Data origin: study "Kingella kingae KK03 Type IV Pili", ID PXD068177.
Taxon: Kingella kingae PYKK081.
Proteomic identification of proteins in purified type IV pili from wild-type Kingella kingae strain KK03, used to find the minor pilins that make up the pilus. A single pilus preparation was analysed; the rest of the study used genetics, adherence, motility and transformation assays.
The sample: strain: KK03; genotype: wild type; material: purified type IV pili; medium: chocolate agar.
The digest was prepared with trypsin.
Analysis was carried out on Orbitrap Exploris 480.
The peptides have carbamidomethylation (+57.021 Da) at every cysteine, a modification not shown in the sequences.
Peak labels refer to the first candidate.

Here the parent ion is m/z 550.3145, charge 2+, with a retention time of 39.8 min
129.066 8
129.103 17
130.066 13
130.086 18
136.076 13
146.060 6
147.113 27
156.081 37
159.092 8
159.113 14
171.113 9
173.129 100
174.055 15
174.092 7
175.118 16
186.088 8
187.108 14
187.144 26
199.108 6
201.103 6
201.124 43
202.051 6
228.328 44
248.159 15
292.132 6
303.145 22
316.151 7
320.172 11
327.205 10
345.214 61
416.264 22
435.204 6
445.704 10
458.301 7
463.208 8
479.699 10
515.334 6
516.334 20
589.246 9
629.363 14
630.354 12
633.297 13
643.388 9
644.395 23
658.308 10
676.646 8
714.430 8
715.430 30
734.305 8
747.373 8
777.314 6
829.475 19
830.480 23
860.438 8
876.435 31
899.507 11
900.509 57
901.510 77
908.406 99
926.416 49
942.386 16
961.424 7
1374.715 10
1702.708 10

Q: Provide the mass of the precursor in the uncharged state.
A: A neutral mass of 1098.614 Da follows from (m/z − 1.00728) × 2.

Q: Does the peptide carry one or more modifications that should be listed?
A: No, none to report.

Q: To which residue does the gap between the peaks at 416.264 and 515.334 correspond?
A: The step is 99.070; valine (V) has residue mass 99.068 and matches it.

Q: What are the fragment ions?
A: 175.118 (y1) | 416.264 (y4) | 515.334 (y5) | 643.388 (y6) | 714.430 (y7) | 899.507 (y9) | 201.124 (b2) | 173.129 (a2)

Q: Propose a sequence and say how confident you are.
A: TVANAQVGAIR
Certainty: 99%

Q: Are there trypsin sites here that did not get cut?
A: Zero missed sites.

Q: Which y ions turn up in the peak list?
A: y1, y4, y5, y6, y7 and y9.

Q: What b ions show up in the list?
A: b2.